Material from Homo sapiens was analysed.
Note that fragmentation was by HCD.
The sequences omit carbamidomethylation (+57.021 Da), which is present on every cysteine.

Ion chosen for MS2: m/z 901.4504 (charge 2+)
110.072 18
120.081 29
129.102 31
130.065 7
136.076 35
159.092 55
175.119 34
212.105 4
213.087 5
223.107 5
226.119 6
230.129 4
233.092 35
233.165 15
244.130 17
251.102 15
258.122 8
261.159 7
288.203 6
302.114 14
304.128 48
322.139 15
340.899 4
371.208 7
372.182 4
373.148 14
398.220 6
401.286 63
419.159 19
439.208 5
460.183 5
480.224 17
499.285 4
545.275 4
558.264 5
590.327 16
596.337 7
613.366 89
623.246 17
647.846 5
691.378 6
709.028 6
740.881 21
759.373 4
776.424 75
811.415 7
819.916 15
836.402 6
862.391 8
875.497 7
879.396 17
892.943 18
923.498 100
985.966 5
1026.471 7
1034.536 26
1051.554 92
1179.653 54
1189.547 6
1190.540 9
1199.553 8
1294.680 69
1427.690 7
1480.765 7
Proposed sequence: YSAWDKQFYPDLIR (prob. 0.99)
Theoretical neutral mass: 1800.8835 Da
Protein match: Methanethiol oxidase (SELENBP1, Q13228)
Location: 406-419
Order not fixed by the main ion series: P10-D11
Peak identities:
m/z 923.498: y7
m/z 1051.554: y8
m/z 613.366: y5
m/z 776.424: y6
m/z 1294.680: y10
m/z 401.286: y3
m/z 159.092: immonium W
m/z 1179.653: y9
m/z 304.128: b3-H2O
m/z 233.092: b2-H2O
m/z 136.076: immonium Y
m/z 175.119: y1
m/z 120.081: immonium F
m/z 1034.536: y8-NH3
m/z 740.881: y11++
m/z 892.943: precursor-NH3++
m/z 879.396: b7
m/z 244.130: internal-DK
m/z 623.246: b5
m/z 590.327: y9++
m/z 251.102: b2
m/z 819.916: y13++
m/z 322.139: b3
m/z 373.148: internal-AWD
m/z 302.114: internal-WD
m/z 258.122: internal-AW
m/z 596.337: y5-NH3
m/z 1480.765: y11
m/z 1026.471: b8
m/z 288.203: y2
m/z 223.107: a2
m/z 460.183: internal-SAWD
m/z 558.264: internal-WDKQ
m/z 213.087: internal-PD
m/z 647.846: y10++
m/z 230.129: internal-AW-CO
m/z 499.285: y4-NH3